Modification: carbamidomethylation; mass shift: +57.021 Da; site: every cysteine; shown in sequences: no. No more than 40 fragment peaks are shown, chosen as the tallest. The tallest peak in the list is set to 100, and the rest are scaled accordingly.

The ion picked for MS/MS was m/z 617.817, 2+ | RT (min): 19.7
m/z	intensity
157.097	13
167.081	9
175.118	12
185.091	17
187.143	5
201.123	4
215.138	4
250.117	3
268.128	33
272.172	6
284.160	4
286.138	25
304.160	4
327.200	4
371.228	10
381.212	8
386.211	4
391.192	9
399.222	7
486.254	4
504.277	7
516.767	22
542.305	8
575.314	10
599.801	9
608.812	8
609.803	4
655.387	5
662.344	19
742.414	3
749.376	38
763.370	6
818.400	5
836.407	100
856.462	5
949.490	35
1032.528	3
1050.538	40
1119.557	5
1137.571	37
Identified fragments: y1 = 175.12; y2 = 304.16; y3 = 391.19; y4 = 504.28; y5 = 575.31; y6 = 662.34; y7 = 749.38; y8 = 836.41; y9 = 949.49; y10 = 1050.54; y11 = 1137.57; b2 = 185.09; b3 = 286.14; b4 = 399.22; b5 = 486.25; y8-H2O = 818.40; y10-H2O = 1032.53; y10-H2O++ = 516.77; y11-H2O = 1119.56; b2-H2O = 167.08; b3-H2O = 268.13; b4-H2O = 381.21; a2 = 157.10; a4 = 371.23; p-H2O++ = 608.81; internal-TL-CO = 187.14; internal-LS = 201.12; internal-TL = 215.14
Proposed peptide: PSTLSSSALSER
Probability: 99%
PTMs: none
Molecular formula: C50H87N15O21
Theoretical neutral mass: 1233.6201 Da
Bonds covered: 11 of 11
Source protein: TBC1 domain family member 22A (TBC1D22A, Q8WUA7)
Location: 182-193

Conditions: This one is from Homo sapiens. Experimental condition: run type: fraction series; strain: Jurkat; material: cell lysate; extract: ubiquitinated peptides (COFRADIC enrichment); method: Q Exactive. These are HCD spectra.